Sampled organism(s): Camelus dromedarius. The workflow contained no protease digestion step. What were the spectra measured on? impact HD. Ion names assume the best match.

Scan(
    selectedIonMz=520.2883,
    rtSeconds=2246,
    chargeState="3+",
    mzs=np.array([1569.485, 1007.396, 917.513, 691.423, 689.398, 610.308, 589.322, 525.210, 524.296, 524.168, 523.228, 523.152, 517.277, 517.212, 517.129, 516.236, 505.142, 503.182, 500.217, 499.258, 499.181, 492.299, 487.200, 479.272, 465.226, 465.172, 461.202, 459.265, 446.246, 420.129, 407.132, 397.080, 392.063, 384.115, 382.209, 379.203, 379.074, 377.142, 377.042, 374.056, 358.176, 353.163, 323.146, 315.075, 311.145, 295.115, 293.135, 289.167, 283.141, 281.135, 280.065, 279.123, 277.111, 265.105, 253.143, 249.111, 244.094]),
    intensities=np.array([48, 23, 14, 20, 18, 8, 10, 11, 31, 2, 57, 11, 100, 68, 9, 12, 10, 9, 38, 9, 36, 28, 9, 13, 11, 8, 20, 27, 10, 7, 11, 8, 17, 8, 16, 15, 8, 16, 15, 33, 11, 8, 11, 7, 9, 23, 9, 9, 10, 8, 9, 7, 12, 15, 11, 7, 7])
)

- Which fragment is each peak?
  283.141: b3, 379.203: y3, 382.209: b4, 459.265: y8^2+, 479.272: b5, 492.299: y4, 589.322: y10^2+, 691.423: y6, 917.513: y8

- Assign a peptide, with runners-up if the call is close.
  PQGVPYPEAKIGRF
Confidence: near certain, 99%

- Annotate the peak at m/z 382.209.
  Ion b4 is the peak at m/z 382.209: the first 4 residues (PQGV), charge 1+.

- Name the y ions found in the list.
  y3, y4, y6, y8 and y10.

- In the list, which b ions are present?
  b3, b4 and b5.